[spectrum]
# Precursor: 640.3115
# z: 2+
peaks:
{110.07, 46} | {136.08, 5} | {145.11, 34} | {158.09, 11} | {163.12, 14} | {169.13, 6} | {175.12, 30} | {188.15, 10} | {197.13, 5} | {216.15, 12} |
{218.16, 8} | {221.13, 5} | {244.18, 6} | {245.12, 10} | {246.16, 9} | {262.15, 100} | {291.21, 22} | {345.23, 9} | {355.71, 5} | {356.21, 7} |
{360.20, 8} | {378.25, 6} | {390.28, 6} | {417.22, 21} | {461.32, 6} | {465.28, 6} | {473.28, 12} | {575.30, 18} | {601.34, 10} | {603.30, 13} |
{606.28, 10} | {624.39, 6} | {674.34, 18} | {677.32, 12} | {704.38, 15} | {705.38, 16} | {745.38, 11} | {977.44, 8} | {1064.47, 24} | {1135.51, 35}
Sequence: [iTRAQ4plex]-ASGGWAAASDSR
Certainty: very high
Modified residues: an iTRAQ 4-plex tag on the N-terminus | Monoisotopic mass: 1278.6075 Da | Precursor error: +0.8 ppm | Explained intensity: 57% | Bonds covered: 9 of 11 | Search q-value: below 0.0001 | Protein match: Glutathione hydrolase 1 proenzyme (Ggt1, Q60928) | Stretches of unproven order: A8-D10
Fragment assignments:
y2: 262.15
intact tag: 145.11
y1: 175.12
y11: 1064.47
b4: 417.22
b6: 674.34
a5: 575.30
b5: 603.30
y7: 677.32
b1: 216.15
y1-17: 158.09
b7: 745.38
y2-17: 245.12
a1: 188.15
y6: 606.28
y10: 977.44
b3: 360.20

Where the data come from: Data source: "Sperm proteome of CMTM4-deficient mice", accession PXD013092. The sample under study is from Mus musculus. Experimental condition: material: sperm; itraq mix: Cmtm4 knockout and wild type. Digest: trypsin. Instrument of acquisition: Q Exactive.